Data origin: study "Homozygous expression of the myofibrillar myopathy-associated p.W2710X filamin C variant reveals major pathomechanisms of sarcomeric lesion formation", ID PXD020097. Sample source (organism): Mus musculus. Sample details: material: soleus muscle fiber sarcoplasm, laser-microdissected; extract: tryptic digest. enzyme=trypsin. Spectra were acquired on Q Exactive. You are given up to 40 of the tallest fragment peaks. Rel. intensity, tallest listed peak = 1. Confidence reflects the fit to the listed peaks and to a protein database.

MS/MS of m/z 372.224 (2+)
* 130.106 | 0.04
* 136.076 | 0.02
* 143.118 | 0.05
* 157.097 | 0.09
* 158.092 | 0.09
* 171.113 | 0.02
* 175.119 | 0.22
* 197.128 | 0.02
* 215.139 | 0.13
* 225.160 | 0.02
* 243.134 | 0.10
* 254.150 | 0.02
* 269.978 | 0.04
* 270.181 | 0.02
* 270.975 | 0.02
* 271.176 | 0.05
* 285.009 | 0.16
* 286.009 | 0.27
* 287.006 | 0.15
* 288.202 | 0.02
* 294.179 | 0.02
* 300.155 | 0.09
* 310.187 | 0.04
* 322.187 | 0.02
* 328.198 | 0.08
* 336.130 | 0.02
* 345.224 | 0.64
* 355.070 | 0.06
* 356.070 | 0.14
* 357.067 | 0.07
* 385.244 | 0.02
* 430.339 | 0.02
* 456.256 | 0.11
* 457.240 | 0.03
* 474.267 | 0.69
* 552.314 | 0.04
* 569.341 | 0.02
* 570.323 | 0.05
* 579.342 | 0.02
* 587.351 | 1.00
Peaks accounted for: y1+ +R 175.119; y2+ +I 288.202; y3+ +G 345.224; y4+ +E 474.267; y5+ +L 587.351; y5++ 294.179; b2+ +GV 157.097; b3+ +L 270.181; y1-NH3+ 158.092; y2-NH3+ 271.176; y3-NH3+ 328.198; y4-H2O+ 456.256; y4-NH3+ 457.240; y5-H2O+ 569.341; y5-NH3+ 570.323; internal-GI-CO 143.118; internal-GI 171.113; internal-LE-CO 215.139; internal-LE 243.134; internal-LEG 300.155
Interpretation: GVLEGIR (prob. 99%)
PTMs: none
Explained intensity: 74%
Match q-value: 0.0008
Neutral mass: 742.433 Da
Cleavage: one end was not made by the enzyme